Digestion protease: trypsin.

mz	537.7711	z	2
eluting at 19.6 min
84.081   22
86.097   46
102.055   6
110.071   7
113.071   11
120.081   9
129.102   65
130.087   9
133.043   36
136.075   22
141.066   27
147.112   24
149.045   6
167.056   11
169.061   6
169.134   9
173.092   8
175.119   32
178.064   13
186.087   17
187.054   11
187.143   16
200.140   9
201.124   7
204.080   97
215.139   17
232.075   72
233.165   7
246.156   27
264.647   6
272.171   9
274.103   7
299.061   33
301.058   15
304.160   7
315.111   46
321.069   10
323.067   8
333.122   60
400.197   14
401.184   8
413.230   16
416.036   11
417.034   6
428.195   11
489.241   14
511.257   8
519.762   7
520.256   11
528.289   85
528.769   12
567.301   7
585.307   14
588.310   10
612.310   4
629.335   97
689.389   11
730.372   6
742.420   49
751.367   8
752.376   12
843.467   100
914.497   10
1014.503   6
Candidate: C[Carbamidomethyl]ATITPNAAR (confident, 99%)
Modified residues: carbamidomethylation on C1
Theoretical neutral mass: 1073.5288 Da
Precursor mass error: -1.1 ppm
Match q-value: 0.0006
Observed mass: 1073.528 Da
Matched peaks: 843.47 [y8], 204.08 [a2], 629.34 [y6], 528.29 [y5], 232.08 [b2], 333.12 [b3], 742.42 [y7], 86.10 [imm. L/I], 315.11 [b3-H2O], 133.04 [a1], 175.12 [y1], 246.16 [y2], 215.14 [internal-TI], 186.09 [internal-NA], 187.14 [internal-TI-CO], 413.23 [y8-H2O²⁺], 528.77 [precursor-H2O²⁺], 428.20 [b4-H2O], 914.50 [y9], 511.26 [y5-NH3], 173.09 [internal-AT], 264.65 [y5²⁺], 612.31 [y6-NH3]